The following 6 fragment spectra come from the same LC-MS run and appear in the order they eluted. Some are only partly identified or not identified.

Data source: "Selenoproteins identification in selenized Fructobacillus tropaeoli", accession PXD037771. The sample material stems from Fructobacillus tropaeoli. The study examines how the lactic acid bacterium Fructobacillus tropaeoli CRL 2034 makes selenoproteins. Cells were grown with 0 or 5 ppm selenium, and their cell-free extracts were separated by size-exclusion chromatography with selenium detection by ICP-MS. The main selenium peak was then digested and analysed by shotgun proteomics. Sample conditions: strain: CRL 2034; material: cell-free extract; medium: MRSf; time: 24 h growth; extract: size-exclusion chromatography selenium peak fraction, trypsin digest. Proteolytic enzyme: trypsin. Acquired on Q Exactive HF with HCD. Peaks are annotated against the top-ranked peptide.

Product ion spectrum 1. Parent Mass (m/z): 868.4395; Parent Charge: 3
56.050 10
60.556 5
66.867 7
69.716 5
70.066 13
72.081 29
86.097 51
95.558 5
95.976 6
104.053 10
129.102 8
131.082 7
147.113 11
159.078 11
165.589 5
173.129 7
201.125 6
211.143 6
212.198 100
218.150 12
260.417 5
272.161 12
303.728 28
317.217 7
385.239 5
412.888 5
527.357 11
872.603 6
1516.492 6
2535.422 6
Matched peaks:
  147.113 y1+ +K
  218.150 y2+ +A
  317.217 y3+ +V
  527.357 y5+ +PI
  159.078 b2+ +SA
  272.161 b3+ +L
  129.102 y1-H2O+
  201.125 y2-NH3+
  131.082 a2+
  211.143 int. PI
  70.066 immonium P
  72.081 immonium V
  86.097 immonium L/I
  104.053 immonium M
Rank 1: SALEGADMVVVTAGMGGGTGNGAAPIVAK picked at isotope +2 - 55% or SALEGADMVVVTAGMGGGTGN[+0.9840]GAAPIVAK picked at isotope +1 - 5% or something unlisted - 40%
A deamidated peptide is hard to tell from a heavier isotope of the unmodified one.
Measured neutral mass: 2602.297 Da (M+2 peak)

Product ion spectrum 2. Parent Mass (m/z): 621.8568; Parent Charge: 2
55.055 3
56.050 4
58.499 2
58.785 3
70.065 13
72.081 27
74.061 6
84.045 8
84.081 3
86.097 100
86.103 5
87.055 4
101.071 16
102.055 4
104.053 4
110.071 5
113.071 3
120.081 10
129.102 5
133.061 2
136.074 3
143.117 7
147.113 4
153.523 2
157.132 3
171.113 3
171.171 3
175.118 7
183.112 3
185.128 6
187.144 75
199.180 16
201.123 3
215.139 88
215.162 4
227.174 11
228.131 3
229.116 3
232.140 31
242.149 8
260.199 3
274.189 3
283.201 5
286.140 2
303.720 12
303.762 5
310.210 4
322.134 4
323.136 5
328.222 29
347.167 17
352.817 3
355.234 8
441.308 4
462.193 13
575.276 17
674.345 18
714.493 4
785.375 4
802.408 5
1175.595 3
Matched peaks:
  175.118 y1+ +R
  232.140 y2+ +G
  347.167 y3+ +D
  462.193 y4+ +D
  575.276 y5+ +L
  674.345 y6+ +V
  802.408 y7+ +Q
  215.139 b2+ +TL
  328.222 b3+ +L
  441.308 b4+ +L
  785.375 y7-NH3+
  310.210 b3-H2O+
  74.061 a1+
  187.144 a2+
  199.180 int. LL-CO
  201.123 int. LD-CO
  227.174 int. LL
  229.116 int. LD
  242.149 int. LQ
  355.234 int. LLQ
  72.081 immonium V
  84.045 immonium Q-NH3
  86.097 immonium L/I
  101.071 immonium Q
Rank 1: TLLLQVLDDGR - 99%
Source protein: ATP-binding subunit ClpA (ClpA) (FTRO_0080070, A0A3F3H4L1)
Residues: 547-557
Species: Fructobacillus tropaeoli
Measured neutral mass: 1241.699 Da
Termini: one end was not made by the enzyme
Residues the ladder does not order: T1-L2

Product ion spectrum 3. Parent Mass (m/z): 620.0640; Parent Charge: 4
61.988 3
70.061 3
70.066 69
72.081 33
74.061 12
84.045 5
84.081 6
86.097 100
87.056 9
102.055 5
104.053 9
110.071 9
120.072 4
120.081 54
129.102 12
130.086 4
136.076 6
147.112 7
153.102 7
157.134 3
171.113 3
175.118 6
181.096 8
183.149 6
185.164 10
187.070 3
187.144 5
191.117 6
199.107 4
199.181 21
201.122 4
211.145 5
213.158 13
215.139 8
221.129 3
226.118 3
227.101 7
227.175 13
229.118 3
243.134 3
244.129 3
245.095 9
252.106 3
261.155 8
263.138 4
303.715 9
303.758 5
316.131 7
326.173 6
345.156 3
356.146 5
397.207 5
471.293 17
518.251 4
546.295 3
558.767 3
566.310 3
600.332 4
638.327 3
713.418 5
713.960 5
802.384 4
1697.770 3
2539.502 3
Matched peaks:
  147.112 y1+ +K
  74.061 y1++
  261.155 y2+ +N
  471.293 y4+ +PL
  600.332 y5+ +E
  713.418 y6+ +I
  345.156 b7++
  802.384 b8+ +L
  129.102 y1-H2O+
  130.086 y1-NH3+
  244.129 y2-NH3+
  171.113 int. GL
  183.149 int. LP-CO
  187.144 int. TL-CO
  199.107 int. PE-CO
  199.181 int. LI-CO
  211.145 int. LP
  215.139 int. TL
  227.101 int. PE
  227.175 int. LI
  243.134 int. IE
  252.106 int. HN
  356.146 int. PEE
  397.207 int. GLPE
  70.066 immonium P
  72.081 immonium V
  84.045 immonium E-H2O
  84.081 immonium K-NH3
  86.097 immonium L/I
  87.056 immonium N
  102.055 immonium E
  104.053 immonium M
  110.071 immonium H
  120.081 immonium F
Rank 1: SHHNVGGLPEEMNFTLIEPLNK picked at isotope +1 - 90%
Source protein: GMP synthase [glutamine-hydrolyzing] (guaA, A0ABN9YSB5)
Residues: 345-366
Species: Fructobacillus tropaeoli
Measured neutral mass: 2476.227 Da (M+1 peak)
Residues the ladder does not order: S1-G7, P9-L16, P19-L20

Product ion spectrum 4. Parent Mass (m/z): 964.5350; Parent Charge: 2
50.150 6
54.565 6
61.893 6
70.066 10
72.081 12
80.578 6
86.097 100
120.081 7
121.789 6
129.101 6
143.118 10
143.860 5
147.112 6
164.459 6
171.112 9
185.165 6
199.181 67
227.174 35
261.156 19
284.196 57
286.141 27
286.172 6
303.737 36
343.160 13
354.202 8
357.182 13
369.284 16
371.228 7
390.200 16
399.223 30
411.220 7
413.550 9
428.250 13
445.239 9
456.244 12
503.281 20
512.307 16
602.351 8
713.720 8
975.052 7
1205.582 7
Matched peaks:
  147.112 y1+ +K
  261.156 y3+ +GG
  390.200 y4+ +E
  503.281 y5+ +L
  602.351 y6+ +V
  227.174 b2+ +II
  284.196 b3+ +G
  512.307 b5+ +ID
  129.101 y1-H2O+
  199.181 a2+
  143.118 int. IG-CO
  171.112 int. IG
  286.141 int. GID
  399.223 int. IGID
  72.081 immonium V
  86.097 immonium L/I
Rank 1: IIGIDLGTTNSAVAVLEGGK - 90%
Source protein: Chaperone protein DnaK (dnaK, A0ABN9YJH5)
Residues: 4-23
Species: Fructobacillus tropaeoli
Measured neutral mass: 1927.055 Da
Residues the ladder does not order: I4-D5, L6-A14

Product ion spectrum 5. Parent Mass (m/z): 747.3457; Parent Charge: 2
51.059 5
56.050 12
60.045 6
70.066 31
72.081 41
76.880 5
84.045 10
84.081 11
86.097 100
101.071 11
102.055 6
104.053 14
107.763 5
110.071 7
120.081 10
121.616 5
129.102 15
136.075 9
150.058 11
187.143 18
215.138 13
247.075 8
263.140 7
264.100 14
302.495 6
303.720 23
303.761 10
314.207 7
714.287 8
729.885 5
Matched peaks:
  150.058 y1+ +M
  264.100 y2+ +N
  215.138 b2+ +TL
  314.207 b3+ +V
  247.075 y2-NH3+
  187.143 a2+
  72.081 immonium V
  84.045 immonium E-H2O
  86.097 immonium L/I
  102.055 immonium E
  104.053 immonium M
Rank 1: TLVLDEADEMLNM - 70% or something unlisted - 30%
Measured neutral mass: 1492.677 Da

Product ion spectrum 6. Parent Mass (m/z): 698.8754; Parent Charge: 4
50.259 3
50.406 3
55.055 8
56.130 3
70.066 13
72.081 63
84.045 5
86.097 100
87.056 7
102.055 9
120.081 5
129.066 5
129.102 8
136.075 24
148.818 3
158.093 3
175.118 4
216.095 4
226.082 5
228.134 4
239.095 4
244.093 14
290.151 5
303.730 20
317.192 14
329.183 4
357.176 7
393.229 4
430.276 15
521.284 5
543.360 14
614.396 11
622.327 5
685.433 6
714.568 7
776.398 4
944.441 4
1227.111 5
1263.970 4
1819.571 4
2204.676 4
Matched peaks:
  175.118 y1+ +R
  317.192 y3+ +AA
  430.276 y4+ +L
  543.360 y5+ +L
  614.396 y6+ +A
  685.433 y7+ +A
  393.229 b4+
  521.284 b5+ +Q
  622.327 b6+ +T
  776.398 b8+ +PG
  158.093 y1-NH3+
  129.066 int. GA
  216.095 int. EN-CO
  226.082 int. EN-H2O
  228.134 int. NL
  244.093 int. EN
  357.176 int. LEN
  70.066 immonium P
  72.081 immonium V
  84.045 immonium E-H2O
  86.097 immonium L/I
  87.056 immonium N
  102.055 immonium E
  136.075 immonium Y
Rank 1: AIAHQTPGYVGADLENLLNEAALLAAR picked at isotope +1 - 90%
Source protein: ATP-dependent zinc metalloprotease FtsH (ftsH, A0ABN9YVI6)
Residues: 385-411
Species: Fructobacillus tropaeoli
Measured neutral mass: 2791.472 Da (M+1 peak)
Residues the ladder does not order: A1-H4, P7-G8, Y9-E20